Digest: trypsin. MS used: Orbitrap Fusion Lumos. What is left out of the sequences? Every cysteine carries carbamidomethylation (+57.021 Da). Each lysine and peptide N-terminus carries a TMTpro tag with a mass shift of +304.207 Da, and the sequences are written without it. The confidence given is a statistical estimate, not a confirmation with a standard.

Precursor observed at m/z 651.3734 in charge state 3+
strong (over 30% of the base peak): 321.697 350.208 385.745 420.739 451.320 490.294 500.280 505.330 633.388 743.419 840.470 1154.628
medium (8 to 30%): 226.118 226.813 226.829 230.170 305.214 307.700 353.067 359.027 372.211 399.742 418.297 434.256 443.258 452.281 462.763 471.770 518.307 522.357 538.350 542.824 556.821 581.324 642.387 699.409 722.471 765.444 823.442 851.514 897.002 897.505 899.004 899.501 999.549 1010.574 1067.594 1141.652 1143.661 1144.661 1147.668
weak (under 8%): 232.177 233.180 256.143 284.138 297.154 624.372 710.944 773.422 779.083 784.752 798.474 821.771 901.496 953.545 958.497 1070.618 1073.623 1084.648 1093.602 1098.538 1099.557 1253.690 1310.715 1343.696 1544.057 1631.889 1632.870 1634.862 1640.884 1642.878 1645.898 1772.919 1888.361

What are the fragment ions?
y4 518.307, y6 743.419, y6^2 372.211, y7 840.470, y7^2 420.739, y8 953.545, y9 1010.574, y10 1067.594, y11 1154.628, y12 1253.690, y13 1310.715, b1 418.297, b2 505.330, b3 642.387, b3^2 321.697, b4 699.409, b4^2 350.208, b5 798.474, b5^2 399.742, b6^2 443.258, b7^2 471.770, b8 999.549, b8^2 500.280, b9^2 556.821, y7-NH3 823.442, b3-H2O 624.372, b6-H2O^2 434.256, b7-H2O^2 462.763, internal PQ 226.118, tag ion 305.214

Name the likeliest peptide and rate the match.
#1 ISHGVSGGLPPQPVFR (very strong, 99%)